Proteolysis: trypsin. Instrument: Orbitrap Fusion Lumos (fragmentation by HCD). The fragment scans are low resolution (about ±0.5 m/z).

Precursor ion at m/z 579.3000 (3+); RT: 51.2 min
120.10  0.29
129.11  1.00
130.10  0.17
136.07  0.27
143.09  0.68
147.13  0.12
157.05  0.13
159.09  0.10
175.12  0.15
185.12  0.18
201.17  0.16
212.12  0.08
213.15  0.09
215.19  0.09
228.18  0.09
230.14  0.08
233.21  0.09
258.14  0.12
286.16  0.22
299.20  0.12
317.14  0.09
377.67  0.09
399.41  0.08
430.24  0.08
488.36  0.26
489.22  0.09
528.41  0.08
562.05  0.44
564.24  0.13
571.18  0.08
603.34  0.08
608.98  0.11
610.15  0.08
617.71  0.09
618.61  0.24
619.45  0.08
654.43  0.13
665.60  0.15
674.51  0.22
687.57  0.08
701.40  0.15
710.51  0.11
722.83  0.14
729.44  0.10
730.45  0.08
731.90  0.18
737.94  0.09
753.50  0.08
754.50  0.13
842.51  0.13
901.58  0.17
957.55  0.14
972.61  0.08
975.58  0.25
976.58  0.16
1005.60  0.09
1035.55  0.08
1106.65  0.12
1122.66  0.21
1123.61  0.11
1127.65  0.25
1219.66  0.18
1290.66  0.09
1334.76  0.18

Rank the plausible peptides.
DSNLALFGSDLDKNVK - confident

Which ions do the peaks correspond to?
120.10	imm. F
129.11	y1-18
147.13	y1
175.12	a2
185.12	b2-18
228.18	y2-18
299.20	b3-18
317.14	b3
430.24	b4
488.36	y4 or y9^2
562.05	y10^2
603.34	y5
618.61	y11^2
710.51	y13^2
975.58	y9
976.58	y9+i
1122.66	y10
1123.61	y10+i

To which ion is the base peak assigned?
m/z 129.11 is y1-18: the last residue (K), charge 1+ after loss of water.

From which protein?
Gelsolin-like domain-containing protein (A0A913XRH3), residues 17 to 32.